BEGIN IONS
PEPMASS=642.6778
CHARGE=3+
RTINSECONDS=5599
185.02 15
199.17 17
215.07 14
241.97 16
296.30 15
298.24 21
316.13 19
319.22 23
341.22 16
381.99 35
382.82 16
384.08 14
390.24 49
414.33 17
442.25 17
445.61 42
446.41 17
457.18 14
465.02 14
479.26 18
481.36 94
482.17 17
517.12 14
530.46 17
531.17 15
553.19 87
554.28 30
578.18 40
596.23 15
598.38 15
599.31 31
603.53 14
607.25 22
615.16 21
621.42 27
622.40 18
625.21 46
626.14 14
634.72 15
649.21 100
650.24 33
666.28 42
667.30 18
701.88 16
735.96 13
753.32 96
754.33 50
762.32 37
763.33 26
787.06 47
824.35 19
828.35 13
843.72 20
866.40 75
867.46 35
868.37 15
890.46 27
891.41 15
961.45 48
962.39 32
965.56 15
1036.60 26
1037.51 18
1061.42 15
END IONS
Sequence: P[Oxidation]AMYVAIQAVLSLYASGR
Certainty: low, 50%
Runners-up: PAM[Oxidation]YVAIQAVLSLYASGR - low, 45%
Peaks accounted for for the leading candidate: 185.02 -> b2, 215.07 -> y2-NH3, 316.13 -> b3, 319.22 -> y3, 390.24 -> y4, 479.26 -> b4, 481.36 -> b9^2, 531.17 -> b10^2, 553.19 -> y5, 554.28 -> y5 13C, 578.18 -> b5, 649.21 -> b6, 650.24 -> b6 13C, 666.28 -> y6, 667.30 -> y6 13C, 753.32 -> y7, 754.33 -> y7 13C, 762.32 -> b7, 866.40 -> y8, 867.46 -> y8 13C, 890.46 -> b8, 891.41 -> b8 13C, 961.45 -> b9, 962.39 -> b9 13C, 965.56 -> y9, 1036.60 -> y10, 1037.51 -> y10 13C

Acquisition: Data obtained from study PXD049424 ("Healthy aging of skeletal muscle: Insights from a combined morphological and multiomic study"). The sample comes from Homo sapiens. Conditions of this sample: material: skeletal muscle biopsy; clinical group: healthy (no neuromuscular disorder); extract: whole tissue protein lysate, tryptic digest. Enzyme: trypsin. Peptides were fragmented with HCD and the spectra were recorded on Orbitrap Fusion Lumos. Fragment tolerance: 0.5 m/z.